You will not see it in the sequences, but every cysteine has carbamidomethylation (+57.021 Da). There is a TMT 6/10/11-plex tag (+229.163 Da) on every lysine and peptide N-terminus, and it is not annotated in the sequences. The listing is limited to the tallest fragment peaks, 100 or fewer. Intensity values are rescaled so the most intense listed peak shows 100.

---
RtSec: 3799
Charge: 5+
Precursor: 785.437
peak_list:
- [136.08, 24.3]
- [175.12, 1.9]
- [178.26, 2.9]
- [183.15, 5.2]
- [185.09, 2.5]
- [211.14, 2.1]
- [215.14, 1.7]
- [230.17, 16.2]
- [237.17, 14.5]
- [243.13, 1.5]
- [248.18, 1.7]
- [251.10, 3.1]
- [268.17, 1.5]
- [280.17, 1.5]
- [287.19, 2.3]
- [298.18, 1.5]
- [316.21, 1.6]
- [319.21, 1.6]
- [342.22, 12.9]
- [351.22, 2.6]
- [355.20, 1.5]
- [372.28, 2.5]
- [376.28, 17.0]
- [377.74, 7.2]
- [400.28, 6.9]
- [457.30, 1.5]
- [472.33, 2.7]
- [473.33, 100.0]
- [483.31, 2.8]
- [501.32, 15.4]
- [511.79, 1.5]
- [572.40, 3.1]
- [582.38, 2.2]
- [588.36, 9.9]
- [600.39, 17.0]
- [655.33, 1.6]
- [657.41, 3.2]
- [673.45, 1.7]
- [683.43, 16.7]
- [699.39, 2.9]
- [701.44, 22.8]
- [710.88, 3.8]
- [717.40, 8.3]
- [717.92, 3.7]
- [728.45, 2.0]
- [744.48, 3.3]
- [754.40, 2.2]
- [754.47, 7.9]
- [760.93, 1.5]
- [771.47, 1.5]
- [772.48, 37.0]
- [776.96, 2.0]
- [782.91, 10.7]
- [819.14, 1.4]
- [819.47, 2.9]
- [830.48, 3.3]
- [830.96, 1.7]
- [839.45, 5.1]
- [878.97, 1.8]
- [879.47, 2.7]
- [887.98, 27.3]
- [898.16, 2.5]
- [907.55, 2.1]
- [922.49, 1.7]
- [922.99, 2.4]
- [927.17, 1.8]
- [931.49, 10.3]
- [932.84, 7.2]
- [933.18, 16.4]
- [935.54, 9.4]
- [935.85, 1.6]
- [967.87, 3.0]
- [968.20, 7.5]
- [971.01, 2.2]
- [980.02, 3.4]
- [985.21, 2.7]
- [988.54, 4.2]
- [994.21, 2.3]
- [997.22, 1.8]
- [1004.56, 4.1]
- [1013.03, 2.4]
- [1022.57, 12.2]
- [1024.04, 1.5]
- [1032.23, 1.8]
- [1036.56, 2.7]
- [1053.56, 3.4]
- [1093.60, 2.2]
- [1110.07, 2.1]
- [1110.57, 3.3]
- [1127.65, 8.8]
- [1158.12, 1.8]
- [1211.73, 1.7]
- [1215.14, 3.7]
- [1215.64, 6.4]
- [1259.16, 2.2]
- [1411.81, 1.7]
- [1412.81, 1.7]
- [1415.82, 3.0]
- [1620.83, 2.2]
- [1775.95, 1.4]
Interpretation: GITVTAYSPLGSPNRPWAKPEDPSLLEDPK (confident, 99%)
PTMs: only the fixed ones
Formula: C170[13C]12H287N40[15N]3O52
Calculated mass: 3922.1449 Da
Intensity explained: 70%
Bond coverage: 16 of 29
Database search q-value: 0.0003
Protein: Aldose reductase-related protein 2 (AKR1B8, O08782)
Location: 204-233
Order not shown by the fragments: P9-K19, P20-D22, P23-S24
Annotated peaks: 136.08 imm. Y; 183.15 internal PL-CO; 185.09 internal SP; 211.14 internal PL; 215.14 internal IT; 230.17 cleaved tag; 237.17 y2(2+); 243.13 internal LE; 251.10 internal YS; 268.17 internal PLG; 280.17 internal SPL-H2O; 287.19 b1; 298.18 internal SPL; 355.20 internal SPLG; 372.28 a2; 376.28 y1; 400.28 b2; 473.33 y2; 483.31 b3-H2O; 501.32 b3; 572.40 a4; 582.38 b4-H2O; 588.36 y3; 600.39 b4; 655.33 internal PSLLED; 673.45 a5; 683.43 b5-H2O; 699.39 y4-H2O; 701.44 b5; 717.40 y4; 744.48 a6; 754.47 b6-H2O; 772.48 b6; 819.14 b19(3+); 819.47 b19(3+)+i; 830.48 y5; 907.55 a7; 932.84 b22(3+); 933.18 b22(3+)+i; 935.54 b7; 967.87 y22(3+); 968.20 y22(3+)+i; 994.21 b24(3+); 1004.56 b8-H2O; 1022.57 b8; 1127.65 y8

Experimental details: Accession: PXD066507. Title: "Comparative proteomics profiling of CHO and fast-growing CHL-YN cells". The sample was sourced from Cricetulus griseus. Experimental condition: tmt channels: CHO-K1-IgG cells, CHL-YN-IgG cells, lung tissue (triplicates); fraction: 12. Proteins were cut into peptides with trypsin. MS instrument: Orbitrap Fusion Lumos | fragmentation: HCD.